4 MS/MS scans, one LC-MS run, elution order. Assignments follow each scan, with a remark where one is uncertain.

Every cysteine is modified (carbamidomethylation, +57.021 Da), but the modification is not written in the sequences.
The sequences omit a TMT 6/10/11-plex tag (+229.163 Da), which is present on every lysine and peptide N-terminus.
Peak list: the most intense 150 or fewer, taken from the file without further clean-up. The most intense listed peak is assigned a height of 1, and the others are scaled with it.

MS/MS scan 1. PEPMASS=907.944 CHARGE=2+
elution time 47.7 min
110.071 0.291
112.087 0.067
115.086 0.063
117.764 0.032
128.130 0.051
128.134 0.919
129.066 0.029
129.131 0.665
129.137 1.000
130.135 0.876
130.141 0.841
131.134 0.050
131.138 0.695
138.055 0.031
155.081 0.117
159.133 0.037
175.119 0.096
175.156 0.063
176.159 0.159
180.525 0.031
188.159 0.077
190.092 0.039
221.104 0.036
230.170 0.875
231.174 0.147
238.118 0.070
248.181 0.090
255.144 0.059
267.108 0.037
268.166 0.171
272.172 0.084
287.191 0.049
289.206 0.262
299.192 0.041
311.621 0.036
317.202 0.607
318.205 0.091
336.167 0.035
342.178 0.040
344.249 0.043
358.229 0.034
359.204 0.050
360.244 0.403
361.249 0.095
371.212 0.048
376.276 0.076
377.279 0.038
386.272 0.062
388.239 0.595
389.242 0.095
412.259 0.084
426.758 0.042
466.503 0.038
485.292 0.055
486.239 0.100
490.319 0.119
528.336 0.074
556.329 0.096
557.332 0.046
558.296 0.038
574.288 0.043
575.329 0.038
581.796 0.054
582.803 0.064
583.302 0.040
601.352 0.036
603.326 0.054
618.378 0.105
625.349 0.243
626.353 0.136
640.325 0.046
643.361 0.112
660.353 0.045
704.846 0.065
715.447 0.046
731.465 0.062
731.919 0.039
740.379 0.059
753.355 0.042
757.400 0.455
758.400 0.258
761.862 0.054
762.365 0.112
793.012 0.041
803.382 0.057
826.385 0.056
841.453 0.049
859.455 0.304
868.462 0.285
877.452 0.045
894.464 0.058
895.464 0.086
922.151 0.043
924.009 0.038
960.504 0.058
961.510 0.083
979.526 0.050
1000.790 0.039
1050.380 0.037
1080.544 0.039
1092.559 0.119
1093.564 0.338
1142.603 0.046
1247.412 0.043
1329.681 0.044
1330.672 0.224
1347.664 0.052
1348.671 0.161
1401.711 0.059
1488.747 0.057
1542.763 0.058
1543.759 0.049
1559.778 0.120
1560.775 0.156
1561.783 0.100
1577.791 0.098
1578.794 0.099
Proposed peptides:
- SAPAS[+79.9663]PTHPGLMSPR (moderate, 75%)
- SAPASPT[+79.9663]HPGLMSPR (very weak, 20%)
Localization is not certain.
Ions assigned, taking the likeliest candidate: reporter (129.14); reporter (128.13); reporter (130.14); cleaved tag (230.17); reporter (130.14); reporter (131.14); reporter (129.13); b1+ (317.20); b2+ (388.24); y7+ (757.40); a2+ (360.24); imm(H) (110.07); a1+ (289.21); y7+ 13C (758.40); b5-H3PO4+ (625.35); int. PGL (268.17); cleaved tag 13C (231.17); b5-H3PO4+ 13C (626.35); y10+ (1092.56); int. PGLMS (486.24); b4+ (556.33); y1+ (175.12); b2+ 13C (389.24); a2+ 13C (361.25); b1+ 13C (318.21); y2+ (272.17); a4+ (528.34); imm(R-NH3) (112.09); y7-NH3+ (740.38); y2-NH3+ (255.14); y8+ (894.46); b8-H3PO4+ (960.50); b3+ (485.29); y5+ (603.33); reporter (128.13); reporter (131.13); y3+ (359.20); b4+ 13C (557.33); y6+ (660.35); y13-H3PO4+ (1329.68); y3-NH3+ (342.18); int. PTH (336.17)

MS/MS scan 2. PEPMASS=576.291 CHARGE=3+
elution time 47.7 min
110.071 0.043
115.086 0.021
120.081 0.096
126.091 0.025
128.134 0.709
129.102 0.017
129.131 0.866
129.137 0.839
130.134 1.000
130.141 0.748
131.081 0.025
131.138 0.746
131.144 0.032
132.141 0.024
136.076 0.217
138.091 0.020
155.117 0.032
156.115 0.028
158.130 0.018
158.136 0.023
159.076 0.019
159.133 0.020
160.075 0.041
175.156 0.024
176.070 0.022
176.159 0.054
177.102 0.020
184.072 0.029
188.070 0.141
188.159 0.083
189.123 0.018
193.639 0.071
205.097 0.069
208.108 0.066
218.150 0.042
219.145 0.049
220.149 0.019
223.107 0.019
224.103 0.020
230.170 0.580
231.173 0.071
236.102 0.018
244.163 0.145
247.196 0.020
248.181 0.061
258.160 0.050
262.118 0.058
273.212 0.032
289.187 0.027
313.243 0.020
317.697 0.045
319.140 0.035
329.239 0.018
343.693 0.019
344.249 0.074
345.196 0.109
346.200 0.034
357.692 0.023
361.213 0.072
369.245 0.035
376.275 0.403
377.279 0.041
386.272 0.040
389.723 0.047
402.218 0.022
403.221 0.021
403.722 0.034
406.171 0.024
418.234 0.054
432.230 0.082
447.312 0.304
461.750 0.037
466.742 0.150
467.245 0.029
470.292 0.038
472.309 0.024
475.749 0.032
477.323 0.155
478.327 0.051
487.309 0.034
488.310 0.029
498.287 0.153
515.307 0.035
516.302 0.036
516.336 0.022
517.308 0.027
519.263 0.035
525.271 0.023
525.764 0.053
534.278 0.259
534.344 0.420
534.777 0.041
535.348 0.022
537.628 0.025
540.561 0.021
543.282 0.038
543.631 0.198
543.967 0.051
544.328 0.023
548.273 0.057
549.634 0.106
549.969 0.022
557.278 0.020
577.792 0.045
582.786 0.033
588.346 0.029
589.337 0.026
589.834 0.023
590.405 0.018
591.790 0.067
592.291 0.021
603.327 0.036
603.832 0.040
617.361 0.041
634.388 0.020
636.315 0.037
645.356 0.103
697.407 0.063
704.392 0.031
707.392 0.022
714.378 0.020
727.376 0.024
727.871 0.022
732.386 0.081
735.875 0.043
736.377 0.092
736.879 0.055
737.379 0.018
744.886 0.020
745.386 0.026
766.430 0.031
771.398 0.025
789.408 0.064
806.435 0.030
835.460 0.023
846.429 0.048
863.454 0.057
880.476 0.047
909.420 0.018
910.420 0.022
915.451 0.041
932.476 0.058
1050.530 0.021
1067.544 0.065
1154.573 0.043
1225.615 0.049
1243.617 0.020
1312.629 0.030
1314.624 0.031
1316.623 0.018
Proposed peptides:
- REFSGGS[+79.9663]YSAK (very strong, 99%)
Modified residues: phosphorylation on S7
Molecular formula: C67[13C]8H118N17[15N]2O25P
Theoretical neutral mass: 1725.8493 Da
Share of listed intensity explained: 68%
Backbone bonds with an ion: 8 of 10
Ions assigned: reporter (130.13); reporter (129.13); reporter (129.14); reporter (130.14); reporter (131.14); reporter (128.13); cleaved tag (230.17); y3+ (534.34); y1+ (376.28); y2+ (447.31); imm(Y) (136.08); precursor-H3PO4+++ (543.63); b2-NH3+ (498.29); b7-H3PO4++ (466.74); b3-NH3+ (645.36); imm(F) (120.08); b6++ (432.23); b4-NH3+ (732.39); b1++ (193.64); cleaved tag 13C (231.17); b9-H3PO4++ (591.79); b5-NH3+ (789.41); y4+ (697.41); b7-H3PO4+ (932.48); b8-H3PO4++ (548.27); b6+ (863.45); precursor-H3PO4+++ 13C (543.97); b2++ (258.16); b6-NH3+ (846.43); y7-H3PO4+ (880.48); y1+ 13C (377.28); b1+ (386.27); b5++ (403.72); reporter (131.14); y5-H3PO4+ (766.43); b5+ (806.44); b7-H3PO4++ 13C (467.25); int. SA-CO (131.08); reporter 13C (132.14); a6+ (835.46); y3-H2O+ (516.34); y3+ 13C (535.35); b9-H3PO4++ 13C (592.29); a3+ (634.39); y10-H3PO4+ (1243.62); int. SA (159.08)

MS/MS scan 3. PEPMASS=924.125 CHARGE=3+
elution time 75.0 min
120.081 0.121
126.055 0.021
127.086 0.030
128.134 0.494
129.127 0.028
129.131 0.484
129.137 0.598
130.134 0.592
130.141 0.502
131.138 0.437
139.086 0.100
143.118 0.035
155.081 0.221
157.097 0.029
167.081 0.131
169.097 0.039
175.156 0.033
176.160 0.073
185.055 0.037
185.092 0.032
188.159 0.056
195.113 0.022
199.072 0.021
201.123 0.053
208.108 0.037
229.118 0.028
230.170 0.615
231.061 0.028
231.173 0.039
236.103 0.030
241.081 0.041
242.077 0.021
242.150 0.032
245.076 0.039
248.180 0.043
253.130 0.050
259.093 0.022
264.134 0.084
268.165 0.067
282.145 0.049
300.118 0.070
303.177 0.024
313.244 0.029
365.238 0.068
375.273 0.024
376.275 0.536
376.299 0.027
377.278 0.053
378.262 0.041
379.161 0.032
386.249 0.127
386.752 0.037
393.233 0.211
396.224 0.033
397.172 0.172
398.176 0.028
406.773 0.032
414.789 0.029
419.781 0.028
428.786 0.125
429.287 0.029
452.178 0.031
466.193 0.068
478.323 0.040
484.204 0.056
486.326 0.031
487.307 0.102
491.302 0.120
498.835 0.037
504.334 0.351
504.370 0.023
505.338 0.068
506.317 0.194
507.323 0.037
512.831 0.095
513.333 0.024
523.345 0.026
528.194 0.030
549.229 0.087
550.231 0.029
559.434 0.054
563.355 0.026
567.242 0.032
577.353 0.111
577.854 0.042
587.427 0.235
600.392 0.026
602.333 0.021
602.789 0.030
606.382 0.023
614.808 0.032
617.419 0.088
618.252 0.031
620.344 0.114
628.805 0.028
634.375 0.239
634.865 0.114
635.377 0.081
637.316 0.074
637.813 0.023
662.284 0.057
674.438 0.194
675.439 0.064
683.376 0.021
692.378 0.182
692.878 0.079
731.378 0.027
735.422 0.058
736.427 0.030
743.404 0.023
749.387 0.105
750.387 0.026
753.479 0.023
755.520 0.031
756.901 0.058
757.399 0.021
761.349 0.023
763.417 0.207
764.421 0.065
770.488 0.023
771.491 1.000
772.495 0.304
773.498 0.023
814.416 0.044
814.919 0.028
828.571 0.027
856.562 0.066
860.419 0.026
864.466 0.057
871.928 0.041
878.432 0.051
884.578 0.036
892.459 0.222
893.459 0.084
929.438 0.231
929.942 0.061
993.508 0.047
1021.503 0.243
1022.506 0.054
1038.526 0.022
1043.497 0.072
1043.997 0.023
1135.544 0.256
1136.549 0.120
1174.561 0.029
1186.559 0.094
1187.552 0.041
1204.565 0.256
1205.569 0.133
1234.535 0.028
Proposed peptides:
- YLQEEENS[+79.9663]PPSDSTIPGIQK (strong, 90%)
Modified residues: phosphorylation on S8
Molecular formula: C112[13C]8H191N26[15N]2O44P
Theoretical neutral mass: 2769.3516 Da
Share of listed intensity explained: 71%
Backbone bonds with an ion: 13 of 19
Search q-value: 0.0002
Ions assigned: y5+ (771.49); cleaved tag (230.17); reporter (129.14); reporter (130.13); y1+ (376.28); reporter (130.14); reporter (128.13); reporter (129.13); reporter (131.14); y2+ (504.33); y5+ 13C (772.50); b8-H3PO4+ (1204.57); b7+ (1135.54); b6+ (1021.50); b3+ (634.38); b5+ (892.46); int. PG (155.08); b1+ (393.23); b4+ (763.42); y4+ (674.44); b2+ (506.32); int. PPSD (397.17); b8-H3PO4+ 13C (1205.57); int. PS-H2O (167.08); y5++ (386.25); b7+ 13C (1136.55); y2-NH3+ (487.31); y3+ (617.42); b5+ 13C (893.46); int. PPS-H2O (264.13); b3+ 13C (635.38); int. PSD (300.12); a1+ (365.24); y2+ 13C (505.34); int. IPG (268.17); b4+ 13C (764.42); y4+ 13C (675.44); a4+ (735.42); a5+ (864.47); int. PPSDS (484.20); b6+ 13C (1022.51); y1+ 13C (377.28); int. PPS (282.15); a6+ (993.51); int. EE-H2O (241.08); a2+ (478.32); cleaved tag 13C (231.17); b2+ 13C (507.32); y5++ 13C (386.75); y6+ (884.58); int. PGIQ (396.22); int. LQ (242.15); int. PS (185.09); y2-H2O+ (486.33); int. PG-CO (127.09); a4+ 13C (736.43); int. PS-CO (157.10); int. PPSD 13C (398.18); reporter (129.13); y3-NH3+ (600.39); y5+ 13C2 (773.50); a3+ (606.38); int. PP (195.11); int. EE (259.09)

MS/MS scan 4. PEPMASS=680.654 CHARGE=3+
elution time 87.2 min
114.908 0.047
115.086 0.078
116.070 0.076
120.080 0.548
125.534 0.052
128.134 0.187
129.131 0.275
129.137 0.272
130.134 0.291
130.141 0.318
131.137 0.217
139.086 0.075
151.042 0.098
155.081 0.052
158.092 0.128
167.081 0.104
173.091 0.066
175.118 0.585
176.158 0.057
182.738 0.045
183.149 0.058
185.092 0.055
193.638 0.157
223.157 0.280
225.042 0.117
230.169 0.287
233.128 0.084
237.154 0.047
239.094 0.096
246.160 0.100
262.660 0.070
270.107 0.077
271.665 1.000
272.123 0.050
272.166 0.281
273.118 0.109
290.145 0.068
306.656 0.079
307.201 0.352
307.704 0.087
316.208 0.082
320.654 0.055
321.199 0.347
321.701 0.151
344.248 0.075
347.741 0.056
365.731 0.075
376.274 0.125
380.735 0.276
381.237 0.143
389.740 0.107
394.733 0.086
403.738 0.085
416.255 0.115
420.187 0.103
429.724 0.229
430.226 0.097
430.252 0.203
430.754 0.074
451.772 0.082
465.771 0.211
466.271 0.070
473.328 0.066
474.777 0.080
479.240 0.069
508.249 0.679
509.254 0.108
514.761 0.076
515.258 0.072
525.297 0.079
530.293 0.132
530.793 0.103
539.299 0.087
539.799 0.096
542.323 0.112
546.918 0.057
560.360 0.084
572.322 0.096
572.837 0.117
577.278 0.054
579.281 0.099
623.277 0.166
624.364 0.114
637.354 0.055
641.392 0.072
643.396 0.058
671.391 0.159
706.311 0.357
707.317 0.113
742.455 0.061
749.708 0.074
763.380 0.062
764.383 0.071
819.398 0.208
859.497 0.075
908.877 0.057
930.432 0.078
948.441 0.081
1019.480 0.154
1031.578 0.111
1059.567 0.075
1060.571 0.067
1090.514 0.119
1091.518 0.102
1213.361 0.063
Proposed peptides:
- RSS[+79.9663]VFAAEIM[+15.9949]DAFDR (strong, 90%)
- RS[+79.9663]SVFAAEIM[+15.9949]DAFDR (very weak, 5%)
Localization is not certain.
Modified residues: phosphorylation on S3 and oxidation on M10
Molecular formula: C82[13C]4H136N22[15N]O30PS
Theoretical neutral mass: 2038.9386 Da
Share of listed intensity explained: 62%
Backbone bonds with an ion: 10 of 14
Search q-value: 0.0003
Ions assigned, taking the likeliest candidate: b3-H3PO4++ (271.67); y4+ (508.25); y1+ (175.12); imm(F) (120.08); y6-CH4SO+ (706.31); b4-H3PO4++ (321.20); reporter (130.14); reporter (130.13); cleaved tag (230.17); b3-H3PO4++ 13C (272.17); reporter (129.13); reporter (129.14); reporter (131.14); b7-H3PO4++ (465.77); y7-CH4SO+ (819.40); b6-H3PO4++ (430.25); reporter (128.13); y5+ (623.28); b1++ (193.64); y9-CH4SO+ (1019.48); b4-H3PO4++ 13C (321.70); b8-H3PO4++ (530.29); y1-NH3+ (158.09); y10-CH4SO+ (1090.51); y6-CH4SO+ 13C (707.32); b3-H3PO4+ (542.32); y2-NH3+ (273.12); y4+ 13C (509.25); b8-H3PO4++ 13C (530.79); y3-NH3+ (420.19); y10-CH4SO+ 13C (1091.52); b8++ (579.28); b5-H3PO4++ (394.73); y8-CH4SO+ (948.44); b7++ (514.76); b6-H3PO4+ (859.50); b8-H3PO4+ (1059.57); b6-H3PO4++ 13C (430.75); b4-H3PO4+ (641.39); b7++ 13C (515.26); b7-H3PO4++ 13C (466.27); b6++ (479.24); y2+ (290.15); b8-H3PO4+ 13C (1060.57); b3++ (320.65); int. AAE (272.12); b2++ (237.15)

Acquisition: The material is from Homo sapiens. Experimental condition: material: biliary tract cancer cells; strain: KKU-213; time: 30 min; extract: Fe(III)-IMAC phosphopeptide enrichment. Digested with trypsin. Acquired on Q Exactive.